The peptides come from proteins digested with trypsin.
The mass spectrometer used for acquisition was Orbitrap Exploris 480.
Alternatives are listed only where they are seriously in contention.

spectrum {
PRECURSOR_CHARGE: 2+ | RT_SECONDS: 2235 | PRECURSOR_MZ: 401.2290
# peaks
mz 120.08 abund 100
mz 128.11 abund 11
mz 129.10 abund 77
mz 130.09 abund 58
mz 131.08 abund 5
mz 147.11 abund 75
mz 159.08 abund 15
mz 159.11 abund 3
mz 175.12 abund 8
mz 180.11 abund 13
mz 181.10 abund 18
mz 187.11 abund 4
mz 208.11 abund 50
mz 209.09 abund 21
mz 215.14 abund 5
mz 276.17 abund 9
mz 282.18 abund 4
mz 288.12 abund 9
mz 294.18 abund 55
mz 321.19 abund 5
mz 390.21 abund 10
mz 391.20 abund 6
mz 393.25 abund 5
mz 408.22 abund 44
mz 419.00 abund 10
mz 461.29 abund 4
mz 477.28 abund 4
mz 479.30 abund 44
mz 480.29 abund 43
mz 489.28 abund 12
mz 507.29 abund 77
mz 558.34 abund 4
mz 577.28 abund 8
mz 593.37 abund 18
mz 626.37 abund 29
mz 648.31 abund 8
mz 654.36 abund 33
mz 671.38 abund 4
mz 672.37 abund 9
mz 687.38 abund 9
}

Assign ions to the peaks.
imm. F 120.08 | y1-H2O 129.10 | y1-NH3 130.09 | y1 147.11 | int SV-CO 159.11 | a2 181.10 | int SV 187.11 | b2 209.09 | y2-H2O 276.17 | y2 294.18 | b4-H2O 391.20 | y3 393.25 | y4 480.29 | y5 593.37

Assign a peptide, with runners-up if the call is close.
(pyro)-QPISVFK
Reliability: confident

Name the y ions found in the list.
y1, y2, y3, y4 and y5.

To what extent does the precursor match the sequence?
Error +0.3 ppm vs. calculated m/z 401.2289.

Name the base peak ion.
mz=120.08; ion=imm. F; description=the immonium ion of phenylalanine